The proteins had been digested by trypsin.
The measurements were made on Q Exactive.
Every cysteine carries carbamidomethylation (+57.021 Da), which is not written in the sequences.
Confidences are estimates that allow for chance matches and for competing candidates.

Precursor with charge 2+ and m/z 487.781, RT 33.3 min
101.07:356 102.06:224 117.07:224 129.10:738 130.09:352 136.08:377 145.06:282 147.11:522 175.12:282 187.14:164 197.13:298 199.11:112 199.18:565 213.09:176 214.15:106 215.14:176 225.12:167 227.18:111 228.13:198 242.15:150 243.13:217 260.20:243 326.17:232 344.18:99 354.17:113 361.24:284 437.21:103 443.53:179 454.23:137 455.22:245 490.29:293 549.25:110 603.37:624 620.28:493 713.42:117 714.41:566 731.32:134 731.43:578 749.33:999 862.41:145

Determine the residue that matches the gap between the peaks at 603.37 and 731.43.
Gap: 128.06 | Match: glutamine (Q) | Residue mass: 128.06

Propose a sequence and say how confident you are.
SGVQIETIK
Match probability: 0.99

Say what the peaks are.
147.11: y1 +K
260.20: y2 +I
361.24: y3 +T
490.29: y4 +E
603.37: y5 +I
731.43: y6 +Q
145.06: b2 +SG
129.10: y1-H2O
130.09: y1-NH3
713.42: y6-H2O
714.41: y6-NH3
117.07: a2
326.17: int IET-H2O
344.18: int IET
102.06: imm E

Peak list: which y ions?
y1, y2, y3, y4, y5 and y6.

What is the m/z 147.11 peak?
At m/z 147.11 the ion is y1, which denotes the last residue (K), charge 1+.

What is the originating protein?
Elongation factor G (HMPREF9195_01723, A0AA87TE98, Treponema medium), residues 108 to 116; number of other genes with the same peptide: 2.